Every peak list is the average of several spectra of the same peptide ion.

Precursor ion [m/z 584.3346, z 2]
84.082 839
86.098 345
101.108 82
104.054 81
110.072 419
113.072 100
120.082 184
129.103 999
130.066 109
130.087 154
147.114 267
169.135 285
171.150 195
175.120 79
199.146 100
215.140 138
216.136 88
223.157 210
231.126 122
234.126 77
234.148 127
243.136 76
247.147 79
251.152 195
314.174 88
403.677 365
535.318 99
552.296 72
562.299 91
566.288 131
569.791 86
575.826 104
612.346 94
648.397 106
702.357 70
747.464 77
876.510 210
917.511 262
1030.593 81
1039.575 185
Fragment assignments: y1 +K at 147.114, y2 +S at 234.148, y5 +STL at 535.318, y6 +I at 648.397, y7 +V at 747.464, y8 +E at 876.510, y9 +Y at 1039.575, y1-H2O at 129.103, y1-NH3 at 130.087, y2-H2O at 216.136, b8-NH3 at 917.511, a1 at 101.108, parent-NH3^2+ at 575.826, K-NH3 immonium at 84.082, L/I immonium at 86.098
ID: KYEVISTLSK, probability 0.99
Residues the ladder does not order: S6-L8

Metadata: Organism: Escherichia coli. Acquired with HCD fragmentation.